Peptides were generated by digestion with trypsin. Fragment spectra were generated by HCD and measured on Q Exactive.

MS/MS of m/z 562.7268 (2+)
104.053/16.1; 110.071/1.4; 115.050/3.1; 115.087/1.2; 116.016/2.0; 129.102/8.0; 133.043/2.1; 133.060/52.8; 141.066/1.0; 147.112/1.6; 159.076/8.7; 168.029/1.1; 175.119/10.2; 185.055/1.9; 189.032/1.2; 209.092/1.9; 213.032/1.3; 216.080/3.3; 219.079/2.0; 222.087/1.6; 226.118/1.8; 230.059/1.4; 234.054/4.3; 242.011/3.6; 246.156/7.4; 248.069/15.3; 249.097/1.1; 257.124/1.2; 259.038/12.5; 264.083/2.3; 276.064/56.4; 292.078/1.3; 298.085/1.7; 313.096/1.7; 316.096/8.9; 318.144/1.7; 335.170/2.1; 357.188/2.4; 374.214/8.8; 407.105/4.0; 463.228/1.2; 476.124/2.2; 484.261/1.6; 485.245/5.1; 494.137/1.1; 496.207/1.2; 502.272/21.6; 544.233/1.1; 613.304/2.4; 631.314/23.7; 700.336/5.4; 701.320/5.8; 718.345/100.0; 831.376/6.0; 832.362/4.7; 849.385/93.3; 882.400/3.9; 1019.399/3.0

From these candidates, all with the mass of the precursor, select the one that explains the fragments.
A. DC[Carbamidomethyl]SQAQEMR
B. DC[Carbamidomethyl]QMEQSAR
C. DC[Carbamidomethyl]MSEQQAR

Candidate C, DC[Carbamidomethyl]MSEQQAR.

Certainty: 99%
Explained peaks:
104.053,imm M
133.043,imm C(cam)
175.119,y1
219.079,internal MS
246.156,y2
248.069,a2
257.124,internal QQ
264.083,internal C[Carbamidomethyl]M-CO
276.064,b2
292.078,internal C[Carbamidomethyl]M
357.188,y3-NH3
374.214,y3
407.105,b3
476.124,b4-H2O
484.261,y4-H2O
485.245,y4-NH3
494.137,b4
496.207,y8-H2O 2+
502.272,y4
613.304,y5-H2O
631.314,y5
700.336,y6-H2O
701.320,y6-NH3
718.345,y6
831.376,y7-H2O
832.362,y7-NH3
849.385,y7